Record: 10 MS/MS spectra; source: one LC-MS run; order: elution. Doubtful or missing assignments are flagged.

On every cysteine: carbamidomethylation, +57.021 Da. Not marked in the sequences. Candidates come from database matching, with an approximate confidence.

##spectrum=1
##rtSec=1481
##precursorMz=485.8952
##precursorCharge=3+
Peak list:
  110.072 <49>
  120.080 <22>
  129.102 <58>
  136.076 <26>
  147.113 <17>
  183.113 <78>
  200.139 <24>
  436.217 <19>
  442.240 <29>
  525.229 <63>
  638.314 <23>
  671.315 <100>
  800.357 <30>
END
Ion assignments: 147.11: y1 +K; 442.24: y4 +AHS; 671.32: y7 +GGD; 800.36: y8 +E; 129.10: y1-H2O; 525.23: b5-H2O; 638.31: b6-H2O; 200.14: a2; 110.07: immonium H
Best hit: QVEGEIEGGDAHSK
Probability correct: 90%
Other possibilities: n/a
Formula: C59H94N18O25
Calculated monoisotopic mass: 1454.6638 Da
Stretches of unproven order: Q1-I6, G8-D10, A11-S13

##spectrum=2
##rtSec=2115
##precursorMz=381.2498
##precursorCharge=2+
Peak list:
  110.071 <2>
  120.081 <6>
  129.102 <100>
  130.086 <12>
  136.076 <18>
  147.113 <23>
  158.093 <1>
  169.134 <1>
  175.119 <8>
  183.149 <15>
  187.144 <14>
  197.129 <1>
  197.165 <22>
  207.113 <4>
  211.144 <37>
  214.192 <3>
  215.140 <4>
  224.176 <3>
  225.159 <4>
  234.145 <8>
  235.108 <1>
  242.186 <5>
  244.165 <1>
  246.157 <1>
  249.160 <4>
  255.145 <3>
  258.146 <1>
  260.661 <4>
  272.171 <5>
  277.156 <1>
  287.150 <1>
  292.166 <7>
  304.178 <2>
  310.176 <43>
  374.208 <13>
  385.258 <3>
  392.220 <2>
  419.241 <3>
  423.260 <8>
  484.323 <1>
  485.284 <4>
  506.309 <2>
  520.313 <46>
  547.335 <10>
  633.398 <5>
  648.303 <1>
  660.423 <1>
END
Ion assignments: 147.11: y1 +K; 392.22: y4 +STG; 520.31: y5 +K; 260.66: y5++; 633.40: y6 +I; 242.19: b2 +KI; 129.10: y1-H2O; 130.09: y1-NH3; 374.21: y4-H2O; 224.18: b2-H2O; 225.16: b2-NH3; 214.19: a2
Best hit: KIKSTGK
Probability correct: 55%
Other possibilities: n/a

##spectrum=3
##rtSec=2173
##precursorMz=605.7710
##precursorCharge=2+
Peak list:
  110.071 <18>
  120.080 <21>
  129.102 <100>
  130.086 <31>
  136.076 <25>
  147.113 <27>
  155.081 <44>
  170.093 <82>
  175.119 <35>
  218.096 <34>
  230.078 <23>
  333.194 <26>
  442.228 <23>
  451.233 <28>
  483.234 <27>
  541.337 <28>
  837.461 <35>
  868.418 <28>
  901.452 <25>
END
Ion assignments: none made
Best hit: unknown

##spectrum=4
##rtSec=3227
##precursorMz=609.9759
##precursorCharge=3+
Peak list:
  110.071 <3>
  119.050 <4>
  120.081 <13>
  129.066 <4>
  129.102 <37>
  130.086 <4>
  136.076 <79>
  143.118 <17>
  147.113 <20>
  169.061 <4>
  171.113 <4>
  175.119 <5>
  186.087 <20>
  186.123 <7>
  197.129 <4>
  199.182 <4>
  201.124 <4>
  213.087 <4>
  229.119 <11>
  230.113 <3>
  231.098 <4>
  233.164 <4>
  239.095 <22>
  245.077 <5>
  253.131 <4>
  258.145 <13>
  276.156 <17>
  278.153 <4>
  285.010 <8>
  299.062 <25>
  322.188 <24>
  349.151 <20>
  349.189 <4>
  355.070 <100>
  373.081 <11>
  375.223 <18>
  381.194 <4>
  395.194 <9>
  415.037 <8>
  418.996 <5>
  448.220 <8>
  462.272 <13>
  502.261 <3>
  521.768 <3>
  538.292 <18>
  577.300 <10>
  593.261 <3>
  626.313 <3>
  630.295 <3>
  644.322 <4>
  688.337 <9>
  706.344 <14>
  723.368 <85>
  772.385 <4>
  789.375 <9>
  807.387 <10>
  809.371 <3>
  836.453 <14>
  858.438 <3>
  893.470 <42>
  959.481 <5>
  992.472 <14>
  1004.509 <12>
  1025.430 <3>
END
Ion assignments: none made
Best hit: no reliable match

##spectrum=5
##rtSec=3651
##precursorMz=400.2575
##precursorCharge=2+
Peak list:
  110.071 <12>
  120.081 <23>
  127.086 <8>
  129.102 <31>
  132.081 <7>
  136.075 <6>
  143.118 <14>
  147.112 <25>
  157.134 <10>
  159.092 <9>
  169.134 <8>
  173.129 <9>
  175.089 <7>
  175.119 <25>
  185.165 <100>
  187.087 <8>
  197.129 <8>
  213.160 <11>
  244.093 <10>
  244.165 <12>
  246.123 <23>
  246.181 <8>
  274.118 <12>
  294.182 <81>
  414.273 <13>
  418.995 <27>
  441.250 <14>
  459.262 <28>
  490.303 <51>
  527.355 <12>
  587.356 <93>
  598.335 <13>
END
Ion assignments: 147.11: y1 +K; 294.18: y2 +F; 490.30: y4 +PV; 587.36: y5 +P; 213.16: b2 +VL; 129.10: y1-H2O; 185.17: a2; 169.13: internal PV-CO; 197.13: internal PV; 441.25: internal PPVF; 120.08: immonium F
Best hit: VLPPVFK
Probability correct: 55%
Other possibilities: n/a

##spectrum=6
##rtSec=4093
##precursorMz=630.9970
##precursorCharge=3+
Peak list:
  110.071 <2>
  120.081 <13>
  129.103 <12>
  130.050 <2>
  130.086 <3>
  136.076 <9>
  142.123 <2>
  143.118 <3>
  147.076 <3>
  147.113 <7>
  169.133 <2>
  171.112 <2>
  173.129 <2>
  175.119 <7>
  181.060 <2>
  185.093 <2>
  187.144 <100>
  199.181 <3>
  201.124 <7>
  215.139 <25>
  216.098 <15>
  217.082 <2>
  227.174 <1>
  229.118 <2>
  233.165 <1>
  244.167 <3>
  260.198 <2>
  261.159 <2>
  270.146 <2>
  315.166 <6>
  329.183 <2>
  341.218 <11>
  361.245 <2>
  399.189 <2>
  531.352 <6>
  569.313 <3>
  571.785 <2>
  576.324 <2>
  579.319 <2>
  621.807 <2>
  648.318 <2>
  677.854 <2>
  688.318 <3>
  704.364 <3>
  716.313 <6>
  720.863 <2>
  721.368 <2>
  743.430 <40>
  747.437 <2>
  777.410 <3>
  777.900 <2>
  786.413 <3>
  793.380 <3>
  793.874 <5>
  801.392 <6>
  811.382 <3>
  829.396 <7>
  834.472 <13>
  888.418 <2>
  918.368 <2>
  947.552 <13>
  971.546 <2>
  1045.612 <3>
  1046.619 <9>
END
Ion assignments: none made
Best hit: no confident match

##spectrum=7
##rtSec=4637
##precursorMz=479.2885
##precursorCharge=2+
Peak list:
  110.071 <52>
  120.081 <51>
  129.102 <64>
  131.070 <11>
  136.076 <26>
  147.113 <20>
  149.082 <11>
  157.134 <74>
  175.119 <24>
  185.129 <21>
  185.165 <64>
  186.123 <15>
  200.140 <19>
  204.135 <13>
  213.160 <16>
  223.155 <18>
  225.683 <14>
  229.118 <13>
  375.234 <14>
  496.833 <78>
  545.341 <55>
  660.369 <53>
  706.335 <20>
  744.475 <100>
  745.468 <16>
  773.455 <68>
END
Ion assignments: 175.12: y1 +R; 375.23: y3 +LS; 545.34: y5 +GI; 660.37: y6 +D; 773.46: y7 +L; 185.13: b2 +AL; 157.13: a2
Best hit: ALLDGILSR
Probability correct: 90%
Other possibilities: n/a
Formula: C42H76N12O13
Calculated monoisotopic mass: 956.5655 Da
Stretches of unproven order: A1-L2, G5-I6, L7-S8

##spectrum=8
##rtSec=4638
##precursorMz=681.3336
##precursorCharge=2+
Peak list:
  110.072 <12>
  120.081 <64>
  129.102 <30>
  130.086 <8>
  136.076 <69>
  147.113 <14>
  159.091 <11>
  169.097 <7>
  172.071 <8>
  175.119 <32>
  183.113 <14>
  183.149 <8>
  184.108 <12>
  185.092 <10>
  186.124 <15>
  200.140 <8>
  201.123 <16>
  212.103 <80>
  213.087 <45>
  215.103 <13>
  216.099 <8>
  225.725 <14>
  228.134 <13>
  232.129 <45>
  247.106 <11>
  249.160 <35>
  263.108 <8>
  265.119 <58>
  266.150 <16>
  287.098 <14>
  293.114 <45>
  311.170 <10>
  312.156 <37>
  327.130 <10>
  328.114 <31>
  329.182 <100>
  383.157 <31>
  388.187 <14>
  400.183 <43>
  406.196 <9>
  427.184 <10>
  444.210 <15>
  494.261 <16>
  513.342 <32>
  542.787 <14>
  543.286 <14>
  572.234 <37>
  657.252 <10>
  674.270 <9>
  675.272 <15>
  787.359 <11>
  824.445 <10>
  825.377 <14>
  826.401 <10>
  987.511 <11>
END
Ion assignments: 232.13: y2 +NV; 329.18: y3 +P; 444.21: y4 +D; 293.11: b2 +EY; 406.20: b3 +L; 215.10: y2-NH3; 311.17: y3-H2O; 312.16: y3-NH3; 427.18: y4-NH3; 388.19: b3-H2O; 787.36: b7-H2O; 265.12: a2; 287.10: internal NGD; 327.13: internal DPN; 400.18: internal LNGD; 136.08: immonium Y
Best hit: EYLNGDLIDPNV
Probability correct: 90%
Other possibilities: n/a
Formula: C60H92N14O22
Calculated monoisotopic mass: 1360.6511 Da
Stretches of unproven order: E1-Y2, N4-I8, N11-V12

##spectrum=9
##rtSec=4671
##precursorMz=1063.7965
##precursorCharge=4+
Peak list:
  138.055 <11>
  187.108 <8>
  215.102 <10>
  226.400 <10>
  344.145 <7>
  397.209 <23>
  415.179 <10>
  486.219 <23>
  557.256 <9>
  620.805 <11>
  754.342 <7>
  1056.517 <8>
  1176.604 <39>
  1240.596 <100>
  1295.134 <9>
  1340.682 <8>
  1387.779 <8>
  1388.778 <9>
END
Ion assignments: 215.10: b2 +VD; 344.15: b3 +E; 1240.60: b10; 620.81: b10++; 187.11: a2
Best hit: VDEIERPLQCSAVVVPINDQKEHVSFFQDVFKPPER
Probability correct: 60%
Other possibilities: n/a

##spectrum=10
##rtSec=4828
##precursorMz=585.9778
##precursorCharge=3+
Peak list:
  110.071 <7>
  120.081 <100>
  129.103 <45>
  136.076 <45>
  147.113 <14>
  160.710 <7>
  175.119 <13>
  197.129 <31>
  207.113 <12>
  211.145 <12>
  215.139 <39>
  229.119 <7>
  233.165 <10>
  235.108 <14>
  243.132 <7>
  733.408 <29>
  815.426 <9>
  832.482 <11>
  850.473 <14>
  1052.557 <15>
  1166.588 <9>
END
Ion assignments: 147.11: y1 +K; 733.41: y6; 832.48: y7 +V; 1052.56: y9 +GY; 1166.59: y10 +N; 243.13: b2 +EL; 129.10: y1-H2O; 215.14: a2; 207.11: internal SF-CO; 229.12: internal VE; 235.11: internal SF; 120.08: immonium F; 136.08: immonium Y
Best hit: ELSFLNGYVEESLKK
Probability correct: 90%
Other possibilities: n/a
Formula: C80H126N18O26
Calculated monoisotopic mass: 1754.9091 Da
Stretches of unproven order: E1-L2, S3-L5, G7-Y8, E10-K14

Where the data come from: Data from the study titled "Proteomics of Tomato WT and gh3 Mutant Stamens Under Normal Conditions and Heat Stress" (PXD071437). Sample organism: Solanum lycopersicum. Sample conditions: strain: Micro-Tom; material: stamens from 10 mm floral buds. Digested with trypsin. What were the spectra measured on? Q Exactive.